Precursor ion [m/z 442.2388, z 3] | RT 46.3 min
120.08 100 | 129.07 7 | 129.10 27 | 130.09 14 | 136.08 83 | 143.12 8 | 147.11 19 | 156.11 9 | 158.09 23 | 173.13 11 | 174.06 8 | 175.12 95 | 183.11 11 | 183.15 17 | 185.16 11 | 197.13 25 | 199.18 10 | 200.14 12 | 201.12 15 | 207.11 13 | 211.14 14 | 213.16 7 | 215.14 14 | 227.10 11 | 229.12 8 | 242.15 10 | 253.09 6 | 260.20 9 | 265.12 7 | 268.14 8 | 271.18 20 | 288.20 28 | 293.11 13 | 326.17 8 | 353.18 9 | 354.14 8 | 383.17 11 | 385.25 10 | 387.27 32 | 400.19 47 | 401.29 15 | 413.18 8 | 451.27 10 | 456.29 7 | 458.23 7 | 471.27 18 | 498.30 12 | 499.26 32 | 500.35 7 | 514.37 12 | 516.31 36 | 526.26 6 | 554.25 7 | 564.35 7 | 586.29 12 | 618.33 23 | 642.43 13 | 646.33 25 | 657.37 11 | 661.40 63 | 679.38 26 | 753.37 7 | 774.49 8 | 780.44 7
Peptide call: QRDVFYEVLR - almost certain
Formula: C60H93N17O17
Calculated monoisotopic mass: 1323.6935 Da
Mass error: +0.8 ppm
Intensity explained: 58%
Bonds covered: 7 of 9
Protein match: Codanin-1 (CDAN1, Q8IWY9)
Protein positions: 455-464
Fragment ions: 120.08 F immonium, 175.12 y1+, 136.08 Y immonium, 400.19 b3+, 516.31 y4+, 387.27 y3+, 499.26 b4+, 288.20 y2+, 679.38 y5+, 646.33 b5+, 618.33 a5+, 158.09 y1-NH3+, 271.18 y2-NH3+, 471.27 a4+, 201.12 int EV-CO, 293.11 int YE, 498.30 y4-H2O+, 185.16 int VL-CO, 383.17 b3-NH3+, 268.14 b2-NH3+, 229.12 int EV, 213.16 int VL, 265.12 int YE-CO

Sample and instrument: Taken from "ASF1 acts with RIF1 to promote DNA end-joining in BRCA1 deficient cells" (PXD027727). The sample was sourced from Homo sapiens. The sample: strain: HEK293T; material: cells; genotype: overexpression of SFB-tagged ASF1B; treatment: bait: SFB-ASF1B; extract: tandem affinity purification. Digestion of the proteins employed trypsin. How were the spectra acquired? On Q Exactive HF, using HCD.